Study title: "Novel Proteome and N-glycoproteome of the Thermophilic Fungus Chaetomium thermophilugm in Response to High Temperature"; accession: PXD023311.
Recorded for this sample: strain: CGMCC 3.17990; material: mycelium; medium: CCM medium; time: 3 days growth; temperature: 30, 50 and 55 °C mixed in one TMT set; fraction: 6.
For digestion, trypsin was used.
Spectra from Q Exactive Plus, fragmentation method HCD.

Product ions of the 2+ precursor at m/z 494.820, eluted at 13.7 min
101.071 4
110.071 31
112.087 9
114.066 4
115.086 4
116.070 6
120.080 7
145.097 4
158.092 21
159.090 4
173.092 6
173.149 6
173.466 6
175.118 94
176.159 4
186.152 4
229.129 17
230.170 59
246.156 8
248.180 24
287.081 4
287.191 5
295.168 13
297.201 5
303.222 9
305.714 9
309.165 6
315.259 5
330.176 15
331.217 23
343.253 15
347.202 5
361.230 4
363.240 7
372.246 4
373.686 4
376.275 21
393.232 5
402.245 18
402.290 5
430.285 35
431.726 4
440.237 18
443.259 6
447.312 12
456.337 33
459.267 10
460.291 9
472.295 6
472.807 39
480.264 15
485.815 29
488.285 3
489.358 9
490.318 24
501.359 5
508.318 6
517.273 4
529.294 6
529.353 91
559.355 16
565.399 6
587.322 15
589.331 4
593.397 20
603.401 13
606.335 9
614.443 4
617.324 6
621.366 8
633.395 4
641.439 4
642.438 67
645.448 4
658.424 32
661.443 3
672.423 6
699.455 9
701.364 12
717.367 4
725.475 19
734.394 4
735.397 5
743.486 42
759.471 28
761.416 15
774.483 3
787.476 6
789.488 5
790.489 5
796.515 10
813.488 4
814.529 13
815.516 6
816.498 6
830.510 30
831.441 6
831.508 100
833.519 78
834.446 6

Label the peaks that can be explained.
175.12 y1+ +R, 246.16 y2+ +A, 347.20 y3+ +T, 460.29 y4+ +I, 559.36 y5+ +V, 658.42 y6+ +V, 331.22 b1+ +[TMT6plex]-T, 430.29 b2+ +V, 529.35 b3+ +V, 642.44 b4+ +I, 743.49 b5+ +T, 814.53 b6+ +A, 158.09 y1-NH3+, 229.13 y2-NH3+, 330.18 y3-NH3+, 443.26 y4-NH3+, 725.48 b5-H2O+, 796.52 b6-H2O+, 303.22 a1+, 402.29 a2+, 501.36 a3+, 614.44 a4+, 485.82 p-H2O++, 112.09 Imm-R-NH3, 230.17 cleaved tag

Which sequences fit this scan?
[TMT6plex]-TVVITAR 99%
Likely interfering peptide: [TMT6plex]-YSHEQFGLNR, charge 3, m/z 493.92; its peaks: 402.25 y3+, 459.27 y4+, 480.26 b2+, 606.34 y5+, 617.32 b3+, 734.39 y6+